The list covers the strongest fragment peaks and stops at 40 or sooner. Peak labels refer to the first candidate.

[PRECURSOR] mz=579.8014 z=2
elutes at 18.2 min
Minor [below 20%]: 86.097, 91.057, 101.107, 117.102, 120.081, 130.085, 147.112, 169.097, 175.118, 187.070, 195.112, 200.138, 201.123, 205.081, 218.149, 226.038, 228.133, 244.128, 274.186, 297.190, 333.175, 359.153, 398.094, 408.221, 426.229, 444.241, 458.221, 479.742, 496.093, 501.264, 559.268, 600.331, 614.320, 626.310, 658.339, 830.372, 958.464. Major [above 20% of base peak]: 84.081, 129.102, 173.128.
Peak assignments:
Imm-K-NH3: 84.08
Imm-L/I: 86.10
Imm-K: 101.11
a2: 173.13
y2-H2O: 187.07
b2: 201.12
y2: 205.08
internal PAK: 297.19
y3: 333.18
internal KDD: 359.15
b4-H2O: 426.23
b4: 444.24
internal KDDV: 458.22
y9++: 479.74
y5: 501.26
b5: 559.27
y6: 600.33
b6: 658.34
First choice: SIKDDVPAKEG (prob. 99%)
Mods: none; Share of listed intensity explained: 50%; Protein match: Daunorubicin/doxorubicin resistance ATP-binding protein DrrA (drrA, A0A0K2G7I3); Location: 312-322; Organism: Nitrospira moscoviensis; Order not shown by the fragments: S1-I2, K3-D4, P7-A8, E10-G11

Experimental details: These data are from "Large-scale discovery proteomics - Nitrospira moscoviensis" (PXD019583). The sample analysed here came from Nitrospira moscoviensis. Recorded for this sample: run type: fraction series; strain: M-1; genome: NZ_CP011801.1; material: cells; medium: NOB mineral salts medium with nitrite; setting: membrane bioreactor, steady state; extract: soluble protein fraction, high pH reversed-phase fractionated; fraction: high pH fraction 1. Cleavage enzyme: trypsin. Recorded on Q Exactive.